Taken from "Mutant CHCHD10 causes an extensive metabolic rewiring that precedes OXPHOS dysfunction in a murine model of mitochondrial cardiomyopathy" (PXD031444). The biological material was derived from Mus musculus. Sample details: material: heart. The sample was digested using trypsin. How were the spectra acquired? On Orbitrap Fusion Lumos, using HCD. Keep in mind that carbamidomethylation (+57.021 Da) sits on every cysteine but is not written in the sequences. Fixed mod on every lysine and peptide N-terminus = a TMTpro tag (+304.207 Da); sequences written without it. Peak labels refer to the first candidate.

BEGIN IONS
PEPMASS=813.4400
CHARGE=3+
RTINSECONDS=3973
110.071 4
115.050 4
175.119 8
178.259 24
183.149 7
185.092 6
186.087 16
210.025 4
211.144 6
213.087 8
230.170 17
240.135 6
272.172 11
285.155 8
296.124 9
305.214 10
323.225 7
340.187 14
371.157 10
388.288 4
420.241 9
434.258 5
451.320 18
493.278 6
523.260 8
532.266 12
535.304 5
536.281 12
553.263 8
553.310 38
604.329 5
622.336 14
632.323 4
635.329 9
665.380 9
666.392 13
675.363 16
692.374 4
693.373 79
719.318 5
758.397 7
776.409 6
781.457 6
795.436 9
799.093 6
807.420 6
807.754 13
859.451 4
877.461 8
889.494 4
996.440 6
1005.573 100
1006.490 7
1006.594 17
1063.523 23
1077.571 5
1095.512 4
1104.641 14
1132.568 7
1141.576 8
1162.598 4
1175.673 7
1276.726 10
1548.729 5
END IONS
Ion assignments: 175.119 y1 +R | 272.172 y2 +P | 553.310 y5 +PPS | 666.392 y6 +I | 795.436 y7 +E | 1005.573 y9 +PL | 1104.641 y10 +V | 1175.673 y11 +A | 1276.726 y12 +T | 434.258 b1 +E | 535.304 b2 +T | 622.336 b3 +S | 693.373 b4 +A | 877.461 b6 +PS | 1063.523 b8 +EG | 1162.598 b9 +V | 536.281 y5-NH3 | 604.329 b3-H2O | 675.363 b4-H2O | 859.451 b6-H2O | 665.380 a4 | 183.149 internal PL-CO | 185.092 internal PS | 211.144 internal PL | 340.187 internal PLE | 371.157 internal PSEG | 305.214 tag ion
Sequence: ETSAPSEGVTAVPLEIPPSPR
How sure: near certain
Formula: C101[13C]7H177N25[15N]2O36
Error: -1.8 ppm
Share of listed intensity explained: 60%
Cleavages seen: 15 of 20
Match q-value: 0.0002
Organism: Mus musculus